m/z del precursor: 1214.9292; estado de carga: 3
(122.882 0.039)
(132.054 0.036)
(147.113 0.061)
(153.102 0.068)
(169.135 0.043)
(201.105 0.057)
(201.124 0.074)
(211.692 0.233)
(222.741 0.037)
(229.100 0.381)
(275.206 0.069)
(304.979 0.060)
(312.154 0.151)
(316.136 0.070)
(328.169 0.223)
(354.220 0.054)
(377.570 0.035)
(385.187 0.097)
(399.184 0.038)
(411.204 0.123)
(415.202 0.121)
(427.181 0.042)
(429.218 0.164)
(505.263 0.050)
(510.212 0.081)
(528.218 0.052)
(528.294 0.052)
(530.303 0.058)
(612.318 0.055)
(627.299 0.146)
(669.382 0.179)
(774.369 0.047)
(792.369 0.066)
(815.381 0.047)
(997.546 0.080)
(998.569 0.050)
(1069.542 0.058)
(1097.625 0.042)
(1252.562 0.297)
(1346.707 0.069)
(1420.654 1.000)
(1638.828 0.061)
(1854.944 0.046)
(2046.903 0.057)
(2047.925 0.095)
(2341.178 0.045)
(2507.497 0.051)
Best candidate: ISPMVTWGINPGMVLPVDSEVPAPESFSAEDDKK
P(correct): 90%
Chemical formula: C162H252N38O53S2
Calculated monoisotopic mass: 3641.7633 Da
Precursor error: +0.7 ppm
Explained intensity: 55%
Bonds covered: 9 of 33
Taxon: Bacillus subtilis
Measured neutral mass: 3641.766 Da
Assigned peaks:
- y1, 147.113
- b2, 201.124
- y2, 275.206
- int(PVD), 312.154
- int(PMV), 328.169
- int(PGMV), 385.187
- int(PVDS), 399.184
- b4-H2O, 411.204
- int(SPMV), 415.202
- b4, 429.218
- y4, 505.263
- b5, 528.294
- int(PVDSEV), 627.299
- y7-H2O, 774.369
- y7, 792.369
- y11, 1252.562
- y13, 1420.654

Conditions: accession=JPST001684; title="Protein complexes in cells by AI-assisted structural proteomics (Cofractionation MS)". organism=Bacillus subtilis subsp. subtilis str. 168. Sample conditions: strain: 168. The protease used was trypsin. The instrument used was Q Exactive.